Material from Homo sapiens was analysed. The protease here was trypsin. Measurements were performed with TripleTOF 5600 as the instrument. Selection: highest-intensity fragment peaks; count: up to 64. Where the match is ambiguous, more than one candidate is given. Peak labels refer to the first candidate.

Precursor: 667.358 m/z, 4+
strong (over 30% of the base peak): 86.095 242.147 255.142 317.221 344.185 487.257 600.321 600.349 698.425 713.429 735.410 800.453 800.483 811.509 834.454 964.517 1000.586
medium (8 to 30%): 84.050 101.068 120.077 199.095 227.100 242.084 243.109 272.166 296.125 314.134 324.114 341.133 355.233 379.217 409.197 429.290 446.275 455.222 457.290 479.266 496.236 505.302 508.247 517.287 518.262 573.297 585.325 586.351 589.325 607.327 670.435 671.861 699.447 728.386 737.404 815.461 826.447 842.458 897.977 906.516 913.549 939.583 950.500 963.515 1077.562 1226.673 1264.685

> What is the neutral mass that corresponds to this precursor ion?
2665.403 Da, i.e. (m/z − 1.00728) × 4.

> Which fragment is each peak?
487.257: y4
600.349: y5
713.429: y6
800.453: y7
913.549: y8
1000.586: y9
1226.673: y11
242.147: b2
355.233: b3
698.425: b6
811.509: b7
939.583: b8
255.142: y2-NH3
243.109: QN internal
296.125: PES-H2O internal
314.134: PES internal
86.095: L/I immonium

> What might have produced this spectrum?
LQLPVFLQQMQNPESLSILTNPR
Match probability: 0.99